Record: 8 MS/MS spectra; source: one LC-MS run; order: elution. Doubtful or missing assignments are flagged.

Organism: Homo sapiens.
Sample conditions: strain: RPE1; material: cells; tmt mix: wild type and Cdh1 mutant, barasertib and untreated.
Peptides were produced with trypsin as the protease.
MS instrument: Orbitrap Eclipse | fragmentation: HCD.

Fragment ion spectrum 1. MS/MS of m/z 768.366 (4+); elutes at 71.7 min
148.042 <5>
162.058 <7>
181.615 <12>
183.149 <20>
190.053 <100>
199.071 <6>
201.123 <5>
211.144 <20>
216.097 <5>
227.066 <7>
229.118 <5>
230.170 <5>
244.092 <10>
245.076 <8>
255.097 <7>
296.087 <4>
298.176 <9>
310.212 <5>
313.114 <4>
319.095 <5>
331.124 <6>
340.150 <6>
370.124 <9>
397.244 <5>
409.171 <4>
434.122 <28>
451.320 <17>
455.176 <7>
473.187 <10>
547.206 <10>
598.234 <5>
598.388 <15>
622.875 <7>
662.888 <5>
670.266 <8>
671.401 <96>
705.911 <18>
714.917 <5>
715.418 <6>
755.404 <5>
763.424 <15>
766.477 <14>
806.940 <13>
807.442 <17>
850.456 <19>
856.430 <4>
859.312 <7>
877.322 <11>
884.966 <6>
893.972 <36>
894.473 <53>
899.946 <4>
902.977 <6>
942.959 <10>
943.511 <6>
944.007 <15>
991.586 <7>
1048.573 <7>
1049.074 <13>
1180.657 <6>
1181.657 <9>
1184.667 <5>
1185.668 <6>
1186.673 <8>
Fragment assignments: 451.320 (y1 +K[TMTpro]), 598.388 (y2 +F), 766.477 (y4 +PA), 991.586 (y6 +PQ), 622.875 (y8++ +PR), 671.401 (y9++ +P), 942.959 (y14++), 190.053 (b1 +[Acetyl]-M[Oxidation]), 319.095 (b2 +E), 434.122 (b3 +D), 547.206 (b4 +L), 877.322 (b7 +DQS), 662.888 (y9-NH3++), 705.911 (y10-H3PO4++), 763.424 (y11-H3PO4++), 806.940 (y12-H3PO4++), 850.456 (y13-H3PO4++), 893.972 (y14-H3PO4++), 943.511 (y15-H3PO4++), 1048.573 (y17-H3PO4++), 255.097 (b2-CH4SO), 370.124 (b3-CH4SO), 598.234 (b5-CH4SO), 859.312 (b7-H2O), 162.058 (a1), 183.149 (PL-CO internal), 201.123 (DL-CO internal), 211.144 (PL internal), 216.097 (QS internal), 227.066 (ED-H2O internal), 229.118 (DL internal), 244.092 (DQ internal), 245.076 (ED internal), 298.176 (SPL internal), 310.212 (PLV internal), 313.114 (DQS-H2O internal), 331.124 (DQS internal), 397.244 (SPLV internal), 473.187 (EDLD internal), 807.442 (y12-H3PO4++ M+1), 894.473 (y14-H3PO4++ M+1), 1049.074 (y17-H3PO4++ M+1)
Candidate sequences: {"[Acetyl]-M[Oxidation]EDLDQSPLVSSSDS[Phospho]PPRPQPAFK[TMTpro]": "98%"}
Modified residues: acetylation on the N-terminus, oxidation on M1, phosphorylation on S15 and a TMTpro tag on K24; Intensity explained: 83%; Order not shown by the fragments: D5-S7, P8-V10, S11-S15, P17-R18, P19-Q20, P21-A22

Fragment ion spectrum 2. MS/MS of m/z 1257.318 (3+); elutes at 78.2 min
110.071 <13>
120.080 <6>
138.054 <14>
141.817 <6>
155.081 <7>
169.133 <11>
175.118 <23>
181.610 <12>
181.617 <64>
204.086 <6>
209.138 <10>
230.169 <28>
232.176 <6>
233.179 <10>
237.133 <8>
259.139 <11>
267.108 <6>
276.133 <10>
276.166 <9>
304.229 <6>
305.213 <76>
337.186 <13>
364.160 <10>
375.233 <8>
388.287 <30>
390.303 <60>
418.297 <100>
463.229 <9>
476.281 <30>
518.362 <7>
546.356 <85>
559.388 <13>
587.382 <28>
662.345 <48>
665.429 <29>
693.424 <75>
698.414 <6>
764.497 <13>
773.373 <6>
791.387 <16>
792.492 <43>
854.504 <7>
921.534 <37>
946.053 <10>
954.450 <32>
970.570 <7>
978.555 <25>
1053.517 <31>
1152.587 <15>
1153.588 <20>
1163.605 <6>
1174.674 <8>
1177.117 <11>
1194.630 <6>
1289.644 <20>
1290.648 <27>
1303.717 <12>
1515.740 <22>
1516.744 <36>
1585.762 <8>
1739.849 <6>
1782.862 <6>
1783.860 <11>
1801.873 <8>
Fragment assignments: 175.118 (y1 +R), 276.166 (y2 +T), 375.233 (y3 +V), 476.281 (y4 +T), 662.345 (y6 +GE), 791.387 (y7 +E), 954.450 (y8 +Y), 1053.517 (y9 +V), 1152.587 (y10 +V), 1289.644 (y11 +H), 1515.740 (y13 +PE), 418.297 (b1 +[TMTpro]-I), 546.356 (b2 +Q), 693.424 (b3 +F), 792.492 (b4 +V), 921.534 (b5 +E), 978.555 (b6 +G), 1174.674 (b8 +PV), 1303.717 (b9 +E), 259.139 (y2-NH3), 773.373 (y7-H2O), 1782.862 (y16-H3PO4), 390.303 (a1), 518.362 (a2), 665.429 (a3), 764.497 (a4), 155.081 (GP internal), 209.138 (HV-CO internal), 237.133 (HV internal), 267.108 (EH internal), 276.133 (QF internal), 364.160 (PEH internal), 463.229 (PEHV internal), 587.382 (PGK[TMTpro] internal), 110.071 (imm. H), 120.080 (imm. F), 305.213 (cleaved tag), 1153.588 (y10 M+1), 1290.648 (y11 M+1), 1516.744 (y13 M+1), 1783.860 (y16-H3PO4 M+1)
Candidate sequences: {"[TMTpro]-IQFVEGPVEPGK[TMTpro]PTS[Phospho]PEHVVYEGETVTR": "85%", "[TMTpro]-IQFVEGPVEPGK[TMTpro]PT[Phospho]SPEHVVYEGETVTR": "10%"}
These differ only in where the modification sits.
Modified residues: a TMTpro tag on the N-terminus, a TMTpro tag on K12 and phosphorylation on S15; Intensity explained: 78%; Order not shown by the fragments: P7-V8, P10-S15, P16-E17, G23-E24

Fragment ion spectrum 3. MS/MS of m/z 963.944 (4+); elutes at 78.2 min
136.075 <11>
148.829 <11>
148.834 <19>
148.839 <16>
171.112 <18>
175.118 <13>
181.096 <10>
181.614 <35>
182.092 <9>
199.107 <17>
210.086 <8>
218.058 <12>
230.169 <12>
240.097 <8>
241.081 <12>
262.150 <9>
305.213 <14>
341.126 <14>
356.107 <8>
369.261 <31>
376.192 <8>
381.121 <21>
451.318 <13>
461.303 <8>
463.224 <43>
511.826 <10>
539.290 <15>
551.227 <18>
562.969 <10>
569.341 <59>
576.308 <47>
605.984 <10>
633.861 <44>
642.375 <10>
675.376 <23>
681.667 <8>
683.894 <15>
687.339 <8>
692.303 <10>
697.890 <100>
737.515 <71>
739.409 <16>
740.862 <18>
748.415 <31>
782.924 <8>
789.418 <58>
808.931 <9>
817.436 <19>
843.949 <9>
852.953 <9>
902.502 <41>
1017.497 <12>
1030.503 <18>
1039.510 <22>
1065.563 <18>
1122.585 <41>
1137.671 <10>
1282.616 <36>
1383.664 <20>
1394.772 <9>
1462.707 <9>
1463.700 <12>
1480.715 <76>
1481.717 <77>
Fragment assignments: 175.118 (y1 +R), 262.150 (y2 +S), 376.192 (y3 +N), 463.224 (y4 +S), 576.308 (y5 +L), 675.376 (y6 +V), 789.418 (y7 +N), 902.502 (y8 +L), 1065.563 (y9 +Y), 1122.585 (y10 +G), 1282.616 (y11 +C[Carbamidomethyl]), 1383.664 (y12 +T), 1480.715 (y13 +P), 740.862 (y13++), 737.515 (b1 +[TMTpro]-K[TMTpro]), 369.261 (b1++), 461.303 (b3++ +PS), 511.826 (b4++ +T), 1137.671 (b5 +D), 569.341 (b5++), 633.861 (b6++ +E), 1394.772 (b7 +Q), 697.890 (b7++), 748.415 (b8++ +T), 1462.707 (y13-H2O), 1463.700 (y13-NH3), 739.409 (b8-H2O++), 782.924 (b9-H3PO4++), 171.112 (PT-CO internal), 181.096 (PT-H2O internal), 199.107 (PT internal), 218.058 (C[Carbamidomethyl]G internal), 381.121 (C[Carbamidomethyl]GY internal), 692.303 (PTC[Carbamidomethyl]GYL internal), 136.075 (imm. Y), 305.213 (cleaved tag), 1481.717 (y13 M+1)
Candidate sequences: {"[TMTpro]-K[TMTpro]PSTDEQTS[Phospho]S[Phospho]AEEDVPTC[Carbamidomethyl]GYLNVLSNSR": "60%", "[TMTpro]-K[TMTpro]PSTDEQT[Phospho]SS[Phospho]AEEDVPTC[Carbamidomethyl]GYLNVLSNSR": "30%", "[TMTpro]-K[TMTpro]PSTDEQT[Phospho]S[Phospho]SAEEDVPTC[Carbamidomethyl]GYLNVLSNSR": "5%"}
These differ only in where the modification sits.

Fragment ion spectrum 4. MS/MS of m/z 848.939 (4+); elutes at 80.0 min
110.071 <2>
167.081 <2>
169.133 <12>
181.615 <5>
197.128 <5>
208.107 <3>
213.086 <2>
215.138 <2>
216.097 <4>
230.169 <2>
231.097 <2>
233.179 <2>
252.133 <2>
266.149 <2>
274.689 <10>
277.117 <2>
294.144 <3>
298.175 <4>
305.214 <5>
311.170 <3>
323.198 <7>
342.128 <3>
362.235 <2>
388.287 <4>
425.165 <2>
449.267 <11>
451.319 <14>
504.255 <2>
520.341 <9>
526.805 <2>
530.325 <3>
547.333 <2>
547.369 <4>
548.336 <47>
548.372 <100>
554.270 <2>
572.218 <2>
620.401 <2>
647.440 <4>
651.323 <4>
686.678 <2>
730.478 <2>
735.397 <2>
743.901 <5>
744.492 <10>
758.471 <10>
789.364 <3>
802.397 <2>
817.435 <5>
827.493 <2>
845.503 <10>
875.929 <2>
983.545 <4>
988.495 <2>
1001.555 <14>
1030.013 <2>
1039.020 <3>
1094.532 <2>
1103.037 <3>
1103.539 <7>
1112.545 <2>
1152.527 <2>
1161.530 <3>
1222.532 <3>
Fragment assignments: 451.319 (y1 +K[TMTpro]), 548.372 (y2 +P), 274.689 (y2++), 647.440 (y3 +V), 744.492 (y4 +P), 362.235 (b1 +[TMTpro]-G), 449.267 (b2 +S), 548.336 (b3 +V), 758.471 (b5 +PL), 845.503 (b6 +S), 530.325 (b3-H2O), 827.493 (b6-H2O), 1001.555 (b8-H3PO4), 520.341 (a3), 730.478 (a5), 169.133 (VP-CO internal), 197.128 (VP internal), 213.086 (PD internal), 215.138 (IT internal), 216.097 (TN internal), 231.097 (ET internal), 266.149 (PPA internal), 298.175 (PLS internal), 311.170 (NPV internal), 342.128 (PDE internal), 504.255 (PPATH internal), 554.270 (PATHF internal), 572.218 (PDETE internal), 651.323 (PPATHF internal), 110.071 (imm. H), 305.214 (cleaved tag)
Candidate sequences: {"[TMTpro]-GSVPLSSS[Phospho]PPATHFPDETEITNPVPK[TMTpro]": "60%", "[TMTpro]-GSVPLSS[Phospho]SPPATHFPDETEITNPVPK[TMTpro]": "10%", "[TMTpro]-GSVPLSSSPPATHFPDETEIT[Phospho]NPVPK[TMTpro]": "5%", "none of these": "25%"}
These differ only in where the modification sits.

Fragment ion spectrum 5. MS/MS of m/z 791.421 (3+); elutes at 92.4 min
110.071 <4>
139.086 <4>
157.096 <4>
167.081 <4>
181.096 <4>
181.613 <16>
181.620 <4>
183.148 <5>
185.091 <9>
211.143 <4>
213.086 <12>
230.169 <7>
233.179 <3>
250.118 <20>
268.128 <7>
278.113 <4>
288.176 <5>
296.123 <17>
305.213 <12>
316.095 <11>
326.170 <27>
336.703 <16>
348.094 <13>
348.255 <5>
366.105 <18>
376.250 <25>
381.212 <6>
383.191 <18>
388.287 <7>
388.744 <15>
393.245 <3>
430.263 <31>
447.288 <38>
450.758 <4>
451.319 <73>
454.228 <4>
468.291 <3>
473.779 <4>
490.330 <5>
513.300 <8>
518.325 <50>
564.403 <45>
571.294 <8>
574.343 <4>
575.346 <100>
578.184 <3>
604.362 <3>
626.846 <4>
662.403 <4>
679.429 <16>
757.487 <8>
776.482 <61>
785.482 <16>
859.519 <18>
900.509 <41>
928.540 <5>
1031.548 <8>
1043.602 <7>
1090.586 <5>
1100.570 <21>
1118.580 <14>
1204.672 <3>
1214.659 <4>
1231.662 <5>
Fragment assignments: 451.319 (y1 +K[TMTpro]), 564.403 (y2 +I), 679.429 (y3 +D), 776.482 (y4 +P), 388.744 (y4++), 571.294 (y7++ +PST[Phospho]), 376.250 (b1 +[TMTpro]-A), 447.288 (b2 +A), 518.325 (b3 +A), 575.346 (b4 +G), 785.482 (b6 +PL), 900.509 (b7 +D), 1031.548 (b8 +M), 1118.580 (b9 +S), 1231.662 (b10 +L), 662.403 (y3-NH3), 859.519 (y5-H3PO4), 430.263 (y5-H3PO4++), 473.779 (y6-H3PO4++), 1043.602 (y7-H3PO4), 1100.570 (b9-H2O), 348.255 (a1), 490.330 (a3), 757.487 (a6), 1090.586 (a9), 157.096 (PS-CO internal), 167.081 (PS-H2O internal), 183.148 (PL-CO internal), 185.091 (PS internal), 211.143 (PL internal), 213.086 (PD internal), 326.170 (PLD internal), 348.094 (PST[Phospho]-H2O internal), 366.105 (PST[Phospho] internal), 383.191 (GPLD internal), 578.184 (PST[Phospho]PD internal), 305.213 (cleaved tag)
Candidate sequences: {"[TMTpro]-AAAGPLDMSLPST[Phospho]PDIK[TMTpro]": "95%"}
Modified residues: a TMTpro tag on the N-terminus, phosphorylation on T13 and a TMTpro tag on K17; Intensity explained: 81%; Order not shown by the fragments: P5-L6, P11-T13

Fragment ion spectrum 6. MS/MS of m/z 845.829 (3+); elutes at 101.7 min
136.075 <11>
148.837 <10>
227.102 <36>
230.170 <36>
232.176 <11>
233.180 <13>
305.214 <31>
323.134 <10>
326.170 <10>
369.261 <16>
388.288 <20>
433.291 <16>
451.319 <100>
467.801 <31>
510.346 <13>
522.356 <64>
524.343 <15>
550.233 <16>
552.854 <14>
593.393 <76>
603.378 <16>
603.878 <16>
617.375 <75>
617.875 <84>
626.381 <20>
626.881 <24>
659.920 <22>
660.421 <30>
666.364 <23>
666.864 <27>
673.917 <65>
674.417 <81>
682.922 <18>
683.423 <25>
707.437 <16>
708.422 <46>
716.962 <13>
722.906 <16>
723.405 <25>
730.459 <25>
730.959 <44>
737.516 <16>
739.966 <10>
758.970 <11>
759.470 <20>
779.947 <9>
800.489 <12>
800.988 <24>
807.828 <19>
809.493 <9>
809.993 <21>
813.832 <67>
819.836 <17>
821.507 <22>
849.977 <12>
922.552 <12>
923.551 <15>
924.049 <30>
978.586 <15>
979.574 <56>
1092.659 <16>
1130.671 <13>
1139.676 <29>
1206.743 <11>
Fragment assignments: 451.319 (y1 +K[TMTpro]), 522.356 (y2 +A), 593.393 (y3 +A), 707.437 (y4 +N), 978.586 (y7 +GTL), 737.516 (b1 +[TMTpro]-K[TMTpro]), 369.261 (b1++), 433.291 (b2++ +Q), 666.364 (b6++), 722.906 (b7++ +L), 467.801 (b3-H3PO4++), 524.343 (b4-H3PO4++), 552.854 (b5-H3PO4++), 617.375 (b6-H3PO4++), 673.917 (b7-H3PO4++), 730.459 (b8-H3PO4++), 758.970 (b9-H3PO4++), 809.493 (b10-H3PO4++), 849.977 (b10-NH3++), 305.214 (cleaved tag), 617.875 (b6-H3PO4++ M+1), 666.864 (b6++ M+1), 674.417 (b7-H3PO4++ M+1), 723.405 (b7++ M+1), 730.959 (b8-H3PO4++ M+1), 759.470 (b9-H3PO4++ M+1)
Candidate sequences: {"[TMTpro]-K[TMTpro]QS[Phospho]LGELIGTLNAAK[TMTpro]": "99%"}
Modified residues: a TMTpro tag on the N-terminus, a TMTpro tag on K1, phosphorylation on S3 and a TMTpro tag on K15; Intensity explained: 54%; Order not shown by the fragments: S3-E6, G9-L11

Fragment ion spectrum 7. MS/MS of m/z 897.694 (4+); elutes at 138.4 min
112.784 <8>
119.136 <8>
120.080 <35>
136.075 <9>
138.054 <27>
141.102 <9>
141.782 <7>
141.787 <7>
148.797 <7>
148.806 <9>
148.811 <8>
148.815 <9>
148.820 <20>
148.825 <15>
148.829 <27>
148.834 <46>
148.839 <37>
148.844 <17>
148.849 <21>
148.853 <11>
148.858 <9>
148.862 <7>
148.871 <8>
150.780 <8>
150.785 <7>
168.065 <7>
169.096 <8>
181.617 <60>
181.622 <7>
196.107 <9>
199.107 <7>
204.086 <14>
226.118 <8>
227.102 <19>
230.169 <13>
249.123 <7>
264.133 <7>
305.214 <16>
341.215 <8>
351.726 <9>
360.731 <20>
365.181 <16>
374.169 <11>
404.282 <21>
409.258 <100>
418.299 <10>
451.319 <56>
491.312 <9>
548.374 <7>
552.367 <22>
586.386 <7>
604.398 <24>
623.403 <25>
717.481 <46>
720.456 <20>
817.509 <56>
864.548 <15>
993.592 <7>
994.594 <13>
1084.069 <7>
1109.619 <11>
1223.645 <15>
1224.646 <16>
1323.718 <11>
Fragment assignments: 451.319 (y1 +K[TMTpro]), 552.367 (y2 +T), 623.403 (y3 +A), 720.456 (y4 +P), 360.731 (y4++), 817.509 (y5 +P), 409.258 (y5++), 404.282 (b1 +[TMTpro]-V), 491.312 (b2 +S), 604.398 (b3 +L), 717.481 (b4 +L), 864.548 (b5 +F), 993.592 (b6 +E), 1223.645 (b8 +DD), 351.726 (y4-H2O++), 586.386 (b3-H2O), 141.102 (PA-CO internal), 169.096 (PA internal), 199.107 (PT internal), 120.080 (imm. F), 305.214 (cleaved tag), 1224.646 (b8 M+1)
Candidate sequences: {"[TMTpro]-VSLLFEDDVDS[Phospho]GGSLFGS[Phospho]PPTSVPPATK[TMTpro]": "20%", "[TMTpro]-VSLLFEDDVDSGGS[Phospho]LFGS[Phospho]PPTSVPPATK[TMTpro]": "20%", "[TMTpro]-VSLLFEDDVDSGGSLFGS[Phospho]PPTS[Phospho]VPPATK[TMTpro]": "15%", "[TMTpro]-VSLLFEDDVDSGGSLFGS[Phospho]PPT[Phospho]SVPPATK[TMTpro]": "10%", "none of these": "35%"}
These differ only in where the modification sits.

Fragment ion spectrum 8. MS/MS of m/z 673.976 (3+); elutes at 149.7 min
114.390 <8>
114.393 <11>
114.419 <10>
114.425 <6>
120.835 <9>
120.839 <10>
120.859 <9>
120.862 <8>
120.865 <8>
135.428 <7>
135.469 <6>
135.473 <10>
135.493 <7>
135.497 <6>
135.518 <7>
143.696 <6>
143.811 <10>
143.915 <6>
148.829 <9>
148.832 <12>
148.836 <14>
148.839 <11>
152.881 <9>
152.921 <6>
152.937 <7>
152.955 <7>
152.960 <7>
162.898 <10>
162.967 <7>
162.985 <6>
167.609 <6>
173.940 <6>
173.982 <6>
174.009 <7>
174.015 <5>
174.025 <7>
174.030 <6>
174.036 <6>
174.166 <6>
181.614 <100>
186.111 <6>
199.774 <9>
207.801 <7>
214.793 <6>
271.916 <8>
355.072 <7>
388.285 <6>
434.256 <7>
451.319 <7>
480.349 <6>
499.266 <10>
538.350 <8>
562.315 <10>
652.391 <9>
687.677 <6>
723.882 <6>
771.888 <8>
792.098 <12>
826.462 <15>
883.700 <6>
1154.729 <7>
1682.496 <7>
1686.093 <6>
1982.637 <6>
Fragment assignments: 451.319 (y1 +K[TMTpro]), 538.350 (y2 +S), 652.391 (y3 +N), 434.256 (b1 +[TMTpro]-E), 562.315 (b2 +Q)
Candidate sequences: {"[TMTpro]-EQLS[Phospho]TS[Phospho]EENSK[TMTpro]": "40%", "[TMTpro]-EQLS[Phospho]T[Phospho]SEENSK[TMTpro]": "30%", "[TMTpro]-EQLST[Phospho]S[Phospho]EENSK[TMTpro]": "20%"}
These differ only in where the modification sits.